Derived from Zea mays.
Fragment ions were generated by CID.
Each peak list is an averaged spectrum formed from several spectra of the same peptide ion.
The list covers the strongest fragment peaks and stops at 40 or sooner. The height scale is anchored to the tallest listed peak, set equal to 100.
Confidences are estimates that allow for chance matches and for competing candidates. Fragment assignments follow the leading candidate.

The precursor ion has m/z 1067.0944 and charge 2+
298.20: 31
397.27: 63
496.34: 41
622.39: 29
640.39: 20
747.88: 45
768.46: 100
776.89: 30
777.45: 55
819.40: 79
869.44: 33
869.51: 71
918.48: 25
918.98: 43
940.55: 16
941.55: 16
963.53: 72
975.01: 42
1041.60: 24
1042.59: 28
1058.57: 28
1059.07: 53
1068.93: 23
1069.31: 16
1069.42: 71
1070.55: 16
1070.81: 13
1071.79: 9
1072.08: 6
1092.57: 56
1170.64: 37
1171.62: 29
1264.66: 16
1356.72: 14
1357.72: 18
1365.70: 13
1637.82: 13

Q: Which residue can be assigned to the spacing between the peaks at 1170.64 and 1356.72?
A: They sit 186.08 apart, and that matches tryptophan (W) (residue mass 186.08).

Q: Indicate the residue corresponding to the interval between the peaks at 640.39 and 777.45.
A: A gap of 137.06 fits histidine (H), residue mass 137.06.

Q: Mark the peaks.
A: [(298.20, "b(3)"), (397.27, "b(4)"), (496.34, "b(5)"), (622.39, "b(7)-H2O"), (640.39, "b(7)"), (768.46, "y(7)"), (777.45, "b(8)"), (819.40, "y(15) 2+"), (869.51, "y(8)"), (918.48, "y(17) 2+"), (918.98, "y(17) 2+ iso1"), (940.55, "y(9)"), (941.55, "y(9) iso1"), (963.53, "b(9)"), (975.01, "y(18) 2+"), (1041.60, "y(10)"), (1042.59, "y(10) iso1"), (1058.57, "prec-NH3 2+"), (1059.07, "prec-NH3 2+ iso1"), (1092.57, "b(10)"), (1170.64, "y(11)"), (1264.66, "b(12)"), (1356.72, "y(12)"), (1357.72, "y(12) iso1"), (1365.70, "b(13)"), (1637.82, "y(15)")]

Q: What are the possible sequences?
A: AILVVSGHWETATPAVNVIR (prob. 99%)

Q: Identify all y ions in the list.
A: y7, y8, y9, y10, y11, y12, y15, y17 and y18.